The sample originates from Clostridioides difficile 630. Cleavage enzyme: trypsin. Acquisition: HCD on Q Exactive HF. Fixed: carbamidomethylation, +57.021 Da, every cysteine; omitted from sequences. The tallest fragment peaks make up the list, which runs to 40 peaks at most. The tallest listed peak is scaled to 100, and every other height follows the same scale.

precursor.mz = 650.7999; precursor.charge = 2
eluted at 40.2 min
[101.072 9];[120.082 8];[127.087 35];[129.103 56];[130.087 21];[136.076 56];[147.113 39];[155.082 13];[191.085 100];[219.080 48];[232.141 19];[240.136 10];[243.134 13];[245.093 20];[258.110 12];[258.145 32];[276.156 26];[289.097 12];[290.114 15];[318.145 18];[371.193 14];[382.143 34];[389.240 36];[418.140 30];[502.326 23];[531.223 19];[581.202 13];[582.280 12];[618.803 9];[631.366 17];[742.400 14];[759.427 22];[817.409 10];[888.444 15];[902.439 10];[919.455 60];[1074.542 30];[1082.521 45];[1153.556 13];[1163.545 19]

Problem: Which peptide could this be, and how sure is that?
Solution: M[Oxidation]AYCQEILEK 99%

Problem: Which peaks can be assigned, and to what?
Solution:
- 191.085: a(2)+
- 919.455: y(7)+
- 129.103: y(1)-H2O+
- 136.076: Y immonium
- 219.080: b(2)+
- 1082.521: y(8)+
- 147.113: y(1)+
- 389.240: y(3)+
- 382.143: b(3)+
- 258.145: y(2)-H2O+
- 418.140: internal-CQE
- 276.156: y(2)+
- 502.326: y(4)+
- 759.427: y(6)+
- 130.087: y(1)-NH3+
- 531.223: internal-CQEI
- 318.145: b(3)-CH4SO+
- 631.366: y(5)+
- 371.193: internal-QEI
- 742.400: y(6)-NH3+
- 243.134: internal-EI
- 155.082: b(2)-CH4SO+
- 581.202: internal-YCQE
- 1153.556: y(9)+
- 289.097: internal-CQ
- 258.110: internal-QE
- 618.803: parent-CH4SO++
- 101.072: Q immonium